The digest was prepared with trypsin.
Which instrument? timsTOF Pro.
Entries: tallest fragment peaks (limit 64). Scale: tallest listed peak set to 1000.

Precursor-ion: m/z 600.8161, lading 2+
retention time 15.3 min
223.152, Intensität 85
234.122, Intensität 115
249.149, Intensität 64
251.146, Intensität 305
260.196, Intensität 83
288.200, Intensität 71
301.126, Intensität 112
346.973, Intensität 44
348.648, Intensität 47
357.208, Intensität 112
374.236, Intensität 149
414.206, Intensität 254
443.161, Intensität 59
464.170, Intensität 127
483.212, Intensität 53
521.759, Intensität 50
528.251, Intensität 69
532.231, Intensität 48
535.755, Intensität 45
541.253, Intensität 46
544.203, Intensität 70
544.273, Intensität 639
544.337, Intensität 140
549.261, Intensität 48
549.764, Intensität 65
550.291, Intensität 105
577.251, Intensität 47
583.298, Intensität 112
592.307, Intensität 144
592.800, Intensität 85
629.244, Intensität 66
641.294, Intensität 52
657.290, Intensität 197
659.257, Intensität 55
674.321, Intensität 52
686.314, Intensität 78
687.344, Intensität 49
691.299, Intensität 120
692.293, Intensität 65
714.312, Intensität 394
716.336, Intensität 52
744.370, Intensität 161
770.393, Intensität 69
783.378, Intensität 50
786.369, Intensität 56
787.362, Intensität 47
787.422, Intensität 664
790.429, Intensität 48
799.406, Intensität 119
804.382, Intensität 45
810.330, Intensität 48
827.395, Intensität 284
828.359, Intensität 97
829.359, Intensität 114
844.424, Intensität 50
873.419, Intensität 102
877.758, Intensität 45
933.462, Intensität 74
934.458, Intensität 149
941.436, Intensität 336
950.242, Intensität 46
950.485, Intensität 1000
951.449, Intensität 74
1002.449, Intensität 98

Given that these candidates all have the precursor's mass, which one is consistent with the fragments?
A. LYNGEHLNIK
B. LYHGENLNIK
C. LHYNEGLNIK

C, namely LHYNEGLNIK. The matched b and y ions number 8 for A, 8 for B and 13 for C.

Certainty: secure, 99%
Assigned peaks:
a2	223.152
b2	251.146
y2	260.196
int. HY	301.126
y3-NH3	357.208
y3	374.236
b3	414.206
int. YNEG	464.170
b4	528.251
y9-NH3^2	535.755
y9^2	544.273
y5	544.337
parent-NH3^2	592.307
b5	657.290
a6	686.314
b6	714.312
y7-NH3	770.393
y7	787.422
a7	799.406
b7	827.395
y8-NH3	933.462
b8	941.436
y8	950.485